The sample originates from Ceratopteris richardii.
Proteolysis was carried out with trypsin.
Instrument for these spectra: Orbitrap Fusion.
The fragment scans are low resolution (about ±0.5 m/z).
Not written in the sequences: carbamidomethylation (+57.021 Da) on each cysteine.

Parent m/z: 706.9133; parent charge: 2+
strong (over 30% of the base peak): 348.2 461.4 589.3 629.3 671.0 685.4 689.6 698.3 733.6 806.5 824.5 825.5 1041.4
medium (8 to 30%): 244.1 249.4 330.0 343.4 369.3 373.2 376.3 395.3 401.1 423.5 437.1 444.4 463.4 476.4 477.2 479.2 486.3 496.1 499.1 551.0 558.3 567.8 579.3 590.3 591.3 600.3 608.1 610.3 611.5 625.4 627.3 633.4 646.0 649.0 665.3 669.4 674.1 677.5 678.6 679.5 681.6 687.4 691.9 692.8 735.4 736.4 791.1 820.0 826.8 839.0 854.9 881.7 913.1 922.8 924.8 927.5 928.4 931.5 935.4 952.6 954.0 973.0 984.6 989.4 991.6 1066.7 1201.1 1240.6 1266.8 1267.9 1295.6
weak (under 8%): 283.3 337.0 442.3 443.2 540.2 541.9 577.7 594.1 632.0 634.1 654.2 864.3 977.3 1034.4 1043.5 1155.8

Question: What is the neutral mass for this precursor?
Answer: With 1.00728 as the proton mass, (m/z − 1.00728) × 2 = 1411.812 Da.

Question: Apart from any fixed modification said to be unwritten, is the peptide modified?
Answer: Yes (acetylation on the N-terminus and oxidation on M3).

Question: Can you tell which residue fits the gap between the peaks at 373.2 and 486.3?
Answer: Here the gap is 113.1, a match for leucine or isoleucine (L/I) with its residue mass of 113.1.

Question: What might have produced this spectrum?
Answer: (ac)-ASM(ox)LQPQIILLK
Conf.: 95%
Also possible: none in contention

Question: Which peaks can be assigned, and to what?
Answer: 373.2 -> y3 +LLK | 486.3 -> y4 +I | 824.5 -> y7 +PQI | 952.6 -> y8 +Q | 348.2 -> b3 +(ac)-ASM(ox) | 461.4 -> b4 +L | 589.3 -> b5 +Q | 927.5 -> b8 +PQI | 1266.8 -> b11 +ILL | 698.3 -> precursor-H2O++ | 590.3 -> b5 M+1 | 1267.9 -> b11 M+1

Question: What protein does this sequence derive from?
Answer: T-complex protein 1 subunit eta (KP509_05G016500, A0A8T2ULQ3), residues 2 to 13.